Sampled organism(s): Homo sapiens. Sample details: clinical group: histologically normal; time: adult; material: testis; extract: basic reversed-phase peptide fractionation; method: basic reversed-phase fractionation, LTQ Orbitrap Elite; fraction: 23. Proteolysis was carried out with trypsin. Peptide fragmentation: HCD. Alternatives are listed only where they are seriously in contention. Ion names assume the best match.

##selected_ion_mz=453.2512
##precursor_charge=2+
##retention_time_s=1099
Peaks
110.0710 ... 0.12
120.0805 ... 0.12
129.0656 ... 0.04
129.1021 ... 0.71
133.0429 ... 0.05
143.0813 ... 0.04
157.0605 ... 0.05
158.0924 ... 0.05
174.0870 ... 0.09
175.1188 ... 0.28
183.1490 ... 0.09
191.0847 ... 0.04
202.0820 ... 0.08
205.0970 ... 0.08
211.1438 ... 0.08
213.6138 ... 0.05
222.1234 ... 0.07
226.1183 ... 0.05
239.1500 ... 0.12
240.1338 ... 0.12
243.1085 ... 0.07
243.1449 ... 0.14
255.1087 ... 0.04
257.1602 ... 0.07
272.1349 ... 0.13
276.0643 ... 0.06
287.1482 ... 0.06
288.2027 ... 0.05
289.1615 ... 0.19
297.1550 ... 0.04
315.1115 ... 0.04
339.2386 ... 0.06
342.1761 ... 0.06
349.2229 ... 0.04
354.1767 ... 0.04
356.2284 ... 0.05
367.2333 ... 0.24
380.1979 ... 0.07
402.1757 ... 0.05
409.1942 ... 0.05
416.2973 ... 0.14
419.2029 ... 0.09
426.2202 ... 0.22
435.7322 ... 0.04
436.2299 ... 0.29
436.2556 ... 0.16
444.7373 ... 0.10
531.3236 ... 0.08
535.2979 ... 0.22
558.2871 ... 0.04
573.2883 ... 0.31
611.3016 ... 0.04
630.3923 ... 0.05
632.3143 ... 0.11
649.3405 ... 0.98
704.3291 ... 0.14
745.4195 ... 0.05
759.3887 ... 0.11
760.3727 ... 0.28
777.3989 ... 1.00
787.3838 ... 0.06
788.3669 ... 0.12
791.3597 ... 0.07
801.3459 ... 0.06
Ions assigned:
  120.0805 imm(F)
  158.0924 y1-NH3
  175.1188 y1
  239.1500 b2-H2O
  240.1338 b2-NH3
  243.1085 int. QN
  257.1602 b2
  272.1349 y2-NH3
  289.1615 y2
  342.1761 int. QNV
  354.1767 b3-NH3
  419.2029 y3-NH3
  436.2299 y3
  444.7373 precursor-NH3²⁺
  535.2979 y4
  632.3143 y5-NH3
  649.3405 y5
  760.3727 y6-NH3
  777.3989 y6
Assignment: KQNVFNR
Posterior probability: 0.99
Also possible: nothing close
Modifications: none
Molecular formula: C39H64N14O11
Monoisotopic mass: 904.4879 Da
Matched intensity: 50%
Bond coverage: 6 of 6
Protein match: Protein Spindly (SPDL1, Q96EA4)
Position in protein: 284-290
Protein's organism: Homo sapiens
Neutral mass: 904.488 Da
Residues whose order the peaks leave open: none